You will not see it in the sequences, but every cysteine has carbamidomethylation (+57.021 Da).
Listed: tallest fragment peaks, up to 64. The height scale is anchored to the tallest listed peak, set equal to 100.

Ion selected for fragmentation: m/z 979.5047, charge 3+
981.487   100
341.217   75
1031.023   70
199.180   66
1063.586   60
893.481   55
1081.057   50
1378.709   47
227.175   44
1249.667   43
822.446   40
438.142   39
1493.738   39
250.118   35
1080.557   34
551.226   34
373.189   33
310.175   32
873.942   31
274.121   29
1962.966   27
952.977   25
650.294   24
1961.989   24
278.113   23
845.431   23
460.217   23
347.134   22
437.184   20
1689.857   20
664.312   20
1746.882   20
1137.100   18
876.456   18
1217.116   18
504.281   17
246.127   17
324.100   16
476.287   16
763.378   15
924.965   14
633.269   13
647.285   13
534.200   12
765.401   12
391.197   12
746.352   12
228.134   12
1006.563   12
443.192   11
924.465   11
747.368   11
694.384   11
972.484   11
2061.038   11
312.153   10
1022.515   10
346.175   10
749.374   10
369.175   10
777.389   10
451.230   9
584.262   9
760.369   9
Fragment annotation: {"y2 +YK": 310.175, "y5 +REV": 694.384, "y7 +GA": 822.446, "y8 +A": 893.481, "y9 +I": 1006.563, "y10 +G": 1063.586, "y11 +W": 1249.667, "y12 +E": 1378.709, "y13 +D": 1493.738, "y13^2+": 747.368, "y15 +PV": 1689.857, "y15^2+": 845.431, "y16 +G": 1746.882, "y16^2+": 873.942, "y17^2+ +T": 924.465, "y18^2+ +G": 952.977, "y19^2+ +G": 981.487, "y20 +V": 2061.038, "y20^2+": 1031.023, "y21^2+ +V": 1080.557, "y22^2+ +L": 1137.100, "y23^2+ +C": 1217.116, "b2 +LI": 227.175, "b3 +N": 341.217, "b4 +Y": 504.281, "b5 +C": 664.312, "b6 +L": 777.389, "b7 +V": 876.456, "y19-H2O^2+": 972.484, "y20-NH3^2+": 1022.515, "b5-NH3": 647.285, "b6-NH3": 760.369, "a2": 199.180, "a4": 476.287, "int. IN": 228.134, "int. CL-CO": 246.127, "int. NY-CO": 250.118, "int. CL": 274.121, "int. NY": 278.113, "int. PVD": 312.153, "int. YC": 324.100, "int. GPVD": 369.175, "int. CLV": 373.189, "int. INY": 391.197, "int. YCL": 437.184, "int. NYC": 438.142, "int. INYC": 551.226, "y17^2+ 13C": 924.965, "y21^2+ 13C": 1081.057}
Ranking:
* LINYCLVVGGTGPVDEWGIAGAREVYK (0.99)
Modifications: only the fixed ones; Elemental formula: C133H206N34O39S; Bonds covered: 20 of 26; Neutral mass: 2935.492 Da

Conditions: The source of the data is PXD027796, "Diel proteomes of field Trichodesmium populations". The enzyme used for digestion was trypsin. For these measurements the instrument was Q Exactive HF.